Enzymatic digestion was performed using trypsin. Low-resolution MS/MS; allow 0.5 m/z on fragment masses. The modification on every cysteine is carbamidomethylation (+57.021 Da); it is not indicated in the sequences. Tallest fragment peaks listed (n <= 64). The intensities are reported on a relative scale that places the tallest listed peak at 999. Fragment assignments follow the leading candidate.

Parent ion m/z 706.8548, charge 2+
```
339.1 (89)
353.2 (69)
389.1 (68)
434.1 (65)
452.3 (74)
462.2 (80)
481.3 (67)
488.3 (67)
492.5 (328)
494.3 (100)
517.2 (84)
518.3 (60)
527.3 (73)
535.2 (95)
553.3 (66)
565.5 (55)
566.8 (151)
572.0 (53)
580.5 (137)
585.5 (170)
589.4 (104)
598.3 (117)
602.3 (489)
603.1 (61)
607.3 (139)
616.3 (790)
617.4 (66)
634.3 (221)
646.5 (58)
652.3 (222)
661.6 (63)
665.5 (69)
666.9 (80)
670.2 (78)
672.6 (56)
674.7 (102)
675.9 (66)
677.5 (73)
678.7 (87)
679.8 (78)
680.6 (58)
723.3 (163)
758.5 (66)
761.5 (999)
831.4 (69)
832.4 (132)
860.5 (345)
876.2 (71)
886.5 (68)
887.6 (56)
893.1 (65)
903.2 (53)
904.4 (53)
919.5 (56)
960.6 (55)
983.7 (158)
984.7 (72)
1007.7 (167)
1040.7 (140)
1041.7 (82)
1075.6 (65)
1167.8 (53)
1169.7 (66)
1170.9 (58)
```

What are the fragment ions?
494.3 (y4); 761.5 (y7 +APV); 860.5 (y8 +V); 1007.7 (y9 +F); 1167.8 (y10 +C); 553.3 (b5); 652.3 (b6 +V); 723.3 (b7 +A); 919.5 (b9 +PV); 1075.6 (b10 +R); 566.8 (b11++ +G); 616.3 (b12++ +V); 535.2 (b5-H2O); 634.3 (b6-H2O)

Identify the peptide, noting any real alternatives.
TSGCFVAPVRGVY [99%]